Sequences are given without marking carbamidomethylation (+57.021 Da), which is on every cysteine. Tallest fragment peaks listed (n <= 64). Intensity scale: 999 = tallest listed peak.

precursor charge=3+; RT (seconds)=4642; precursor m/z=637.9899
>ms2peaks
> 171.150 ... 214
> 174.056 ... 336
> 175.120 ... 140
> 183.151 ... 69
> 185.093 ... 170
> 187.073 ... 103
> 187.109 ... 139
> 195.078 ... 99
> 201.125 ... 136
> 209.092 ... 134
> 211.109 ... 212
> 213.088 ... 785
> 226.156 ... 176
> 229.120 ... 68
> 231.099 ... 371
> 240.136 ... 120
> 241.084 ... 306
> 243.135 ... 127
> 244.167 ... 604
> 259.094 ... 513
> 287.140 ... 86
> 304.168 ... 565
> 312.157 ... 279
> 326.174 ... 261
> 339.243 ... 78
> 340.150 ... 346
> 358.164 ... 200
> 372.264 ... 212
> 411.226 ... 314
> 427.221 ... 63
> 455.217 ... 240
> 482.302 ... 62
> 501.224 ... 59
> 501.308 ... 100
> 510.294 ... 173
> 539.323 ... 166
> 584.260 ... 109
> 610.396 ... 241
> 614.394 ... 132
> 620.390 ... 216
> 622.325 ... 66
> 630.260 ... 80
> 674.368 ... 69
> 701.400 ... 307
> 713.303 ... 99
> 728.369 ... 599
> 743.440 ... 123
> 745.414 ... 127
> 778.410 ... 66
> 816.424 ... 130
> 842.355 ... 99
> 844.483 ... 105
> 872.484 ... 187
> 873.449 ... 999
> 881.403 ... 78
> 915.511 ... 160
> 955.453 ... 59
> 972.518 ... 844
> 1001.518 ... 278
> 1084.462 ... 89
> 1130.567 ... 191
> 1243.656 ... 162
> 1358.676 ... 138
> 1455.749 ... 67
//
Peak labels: 244.167: y2 +PK; 372.264: y3 +K; 501.308: y4 +E; 614.394: y5 +L; 743.440: y6 +E; 872.484: y7 +E; 1001.518: y8 +E; 1130.567: y9 +E; 1243.656: y10 +L; 622.325: y10++; 1358.676: y11 +D; 1455.749: y12 +P; 728.369: y12++; 259.094: b2 +EE; 358.164: b3 +V; 226.156: y2-H2O; 241.084: b2-H2O; 340.150: b3-H2O; 231.099: a2; 312.157: int. VPD; 326.174: int. PDL; 411.226: int. VVPD; 455.217: int. PDLE; 501.224: int. LEEE; 584.260: int. PDLEE; 713.303: int. PDLEEE
First choice: EEVVPDLEEEELEKPK (99%)
Modified residues: none
Chemical formula: C83H134N18O33
Precursor error: +6.2 ppm
Bond coverage: 13 of 15
Order not fixed by the main ion series: P15-K16

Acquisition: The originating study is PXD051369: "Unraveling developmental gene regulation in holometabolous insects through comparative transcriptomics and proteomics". Origin (species): Bombyx mori. Experimental condition: material: whole animal; time: egg, freshly laid (white); stage: egg. The protein sample was treated with trypsin for digestion. Spectra were acquired by HCD fragmentation; the instrument was Orbitrap Exploris 480.